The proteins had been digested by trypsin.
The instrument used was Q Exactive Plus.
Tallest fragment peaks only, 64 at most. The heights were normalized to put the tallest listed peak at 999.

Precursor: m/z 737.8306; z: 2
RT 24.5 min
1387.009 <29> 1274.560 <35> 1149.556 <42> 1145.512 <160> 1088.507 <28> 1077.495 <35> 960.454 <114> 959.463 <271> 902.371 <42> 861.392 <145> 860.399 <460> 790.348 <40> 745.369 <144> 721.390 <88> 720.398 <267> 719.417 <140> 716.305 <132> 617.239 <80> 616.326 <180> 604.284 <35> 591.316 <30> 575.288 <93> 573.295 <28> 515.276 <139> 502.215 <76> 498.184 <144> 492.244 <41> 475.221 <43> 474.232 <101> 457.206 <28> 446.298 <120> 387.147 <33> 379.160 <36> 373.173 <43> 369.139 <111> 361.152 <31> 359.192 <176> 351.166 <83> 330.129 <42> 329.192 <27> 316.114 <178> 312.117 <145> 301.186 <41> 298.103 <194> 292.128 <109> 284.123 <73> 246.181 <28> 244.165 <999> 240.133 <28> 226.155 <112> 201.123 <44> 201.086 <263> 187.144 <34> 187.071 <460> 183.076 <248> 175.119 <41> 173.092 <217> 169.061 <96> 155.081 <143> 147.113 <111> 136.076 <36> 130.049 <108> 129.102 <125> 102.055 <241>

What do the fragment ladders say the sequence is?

The precursor ion (m/z 737.8306, charge 2+) has a neutral mass of 1473.647 Da.

y ladder from the C-terminus, baseline water + proton = 19.018:
y1 147.113: +128.095 = K
y2 244.165: +97.052 = P
y3 359.192: +115.027 = D
y ion 515.276: +156.084 = perhaps R, or G + V (order unknown)
y ion 616.326: +101.050 = T
y ion 745.369: +129.043 = E
y ion 860.399: +115.030 = D
y ion 959.463: +99.064 = V
y ion 1088.507: +129.044 = E
y ion 1145.512: +57.005 = G
y ion 1274.560: +129.048 = E
From the final y ion to the whole peptide (MH+): 200.09 = perhaps A + E (order unknown)

b series, read from the N-terminus, beginning at a proton (1.007):
b2 201.086: +200.079 = perhaps A + E (order unknown)
b3 330.129: +129.043 = E
b4 387.147: +57.018 = G

Combined: <gap 200.079>EGEVDET<gap 156.084>DPK. These steps give only the mass of each gap.

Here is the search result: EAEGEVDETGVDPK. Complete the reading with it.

- EA: calculated 200.080, observed 200.079
- GV: calculated 156.090, observed 156.084
The whole peptide comes to 1473.647 Da, against 1473.647 measured.

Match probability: 99%
Annotated peaks: 244.165 = y2, 860.399 = y8, 187.071 = int(EG), 959.463 = y9, 201.086 = b2, 183.076 = b2-H2O, 102.055 = a1, 173.092 = a2, 298.103 = int(EGE-H2O), 616.326 = y6, 316.114 = int(EGE), 359.192 = y3, 1145.512 = y11, 312.117 = b3-H2O, 745.369 = y7, 498.184 = b5-H2O, 515.276 = y5, 129.102 = y1-H2O, 226.155 = y2-H2O, 369.139 = b4-H2O, 147.113 = y1, 169.061 = int(EG-H2O), 373.173 = int(TGVD), 330.129 = b3, 1274.560 = y12, 387.147 = b4, 1088.507 = y10